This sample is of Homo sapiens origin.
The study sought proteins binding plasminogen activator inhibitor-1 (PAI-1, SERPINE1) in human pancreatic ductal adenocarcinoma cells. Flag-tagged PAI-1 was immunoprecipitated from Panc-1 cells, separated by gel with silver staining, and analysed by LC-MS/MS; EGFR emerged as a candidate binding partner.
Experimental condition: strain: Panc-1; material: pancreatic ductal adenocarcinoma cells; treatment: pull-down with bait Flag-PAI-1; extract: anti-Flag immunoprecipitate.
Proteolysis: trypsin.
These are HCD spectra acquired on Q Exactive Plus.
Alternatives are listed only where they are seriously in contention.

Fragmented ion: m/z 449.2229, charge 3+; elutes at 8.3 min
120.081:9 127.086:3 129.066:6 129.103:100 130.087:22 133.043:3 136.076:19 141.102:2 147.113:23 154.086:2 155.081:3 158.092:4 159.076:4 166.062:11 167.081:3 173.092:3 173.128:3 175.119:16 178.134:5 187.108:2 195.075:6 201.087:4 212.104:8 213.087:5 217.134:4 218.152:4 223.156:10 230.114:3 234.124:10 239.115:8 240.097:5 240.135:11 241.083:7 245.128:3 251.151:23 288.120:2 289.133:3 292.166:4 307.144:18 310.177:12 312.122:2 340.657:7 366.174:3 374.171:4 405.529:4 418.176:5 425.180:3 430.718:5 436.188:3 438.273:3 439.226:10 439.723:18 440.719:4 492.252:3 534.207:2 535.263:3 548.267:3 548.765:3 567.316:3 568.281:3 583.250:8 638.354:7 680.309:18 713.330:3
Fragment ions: y(1)-H2O+ 129.103; b(2)+ 251.151; y(1)+ 147.113; y(1)-NH3+ 130.087; y(2)+ 307.144; y(5)+ 680.309; a(2)+ 223.156; imm. F 120.081; y(4)+ 583.250; y(5)++ 340.657; y(3)-H2O+ 418.176; int(PFE) 374.171; imm. C(cam) 133.043; y(3)+ 436.188; int(HTGE) 425.180; y(9)++ isotope 548.765; y(9)++ 548.267; y(2)-H2O+ 289.133; int(TGE) 288.120; int(PFEC[Carbamidomethyl]) 534.207
Leading candidate: IHTGEKPFEC[Carbamidomethyl]K
Estimated probability: 0.50
Other contenders: LHTGEKPFEC[Carbamidomethyl]K, probability 0.50
Mass alone cannot separate the I and L versions.